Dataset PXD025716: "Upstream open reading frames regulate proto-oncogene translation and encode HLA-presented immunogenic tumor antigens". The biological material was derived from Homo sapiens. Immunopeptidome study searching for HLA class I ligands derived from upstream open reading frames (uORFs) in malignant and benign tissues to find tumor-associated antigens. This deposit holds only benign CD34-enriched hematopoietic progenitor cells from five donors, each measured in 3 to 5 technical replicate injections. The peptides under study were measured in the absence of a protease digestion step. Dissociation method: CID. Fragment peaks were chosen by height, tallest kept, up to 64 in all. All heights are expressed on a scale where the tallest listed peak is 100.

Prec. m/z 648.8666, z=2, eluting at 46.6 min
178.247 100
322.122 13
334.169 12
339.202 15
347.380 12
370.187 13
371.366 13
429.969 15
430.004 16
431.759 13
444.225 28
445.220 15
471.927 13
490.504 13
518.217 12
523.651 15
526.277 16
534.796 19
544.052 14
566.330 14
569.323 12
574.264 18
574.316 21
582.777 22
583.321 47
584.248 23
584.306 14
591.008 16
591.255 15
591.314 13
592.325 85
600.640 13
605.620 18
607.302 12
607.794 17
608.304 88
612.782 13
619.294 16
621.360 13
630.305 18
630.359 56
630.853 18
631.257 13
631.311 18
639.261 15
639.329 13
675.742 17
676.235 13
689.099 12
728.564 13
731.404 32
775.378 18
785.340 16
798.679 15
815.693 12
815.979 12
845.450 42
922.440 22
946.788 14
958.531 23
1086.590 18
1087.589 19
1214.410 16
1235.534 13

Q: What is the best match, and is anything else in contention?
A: LPQLNTPSRSAL
Conf.: 0.99
Lower-ranked matches: none in contention

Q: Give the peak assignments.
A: y6+ = 630.359 | y7+ +T = 731.404 | y8+ +N = 845.450 | y9+ +L = 958.531 | y10+ +Q = 1086.590 | y11++ +P = 592.325 | b3+ +LPQ = 339.202 | b5+ +LN = 566.330 | b11++ = 583.321 | y10-H2O++ = 534.796 | b11-H2O++ = 574.316 | y10+ 13C = 1087.589

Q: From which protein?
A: CREB-binding protein (CREBBP, Q92793), residues 2409 to 2420.

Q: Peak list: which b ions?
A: b3, b5 and b11.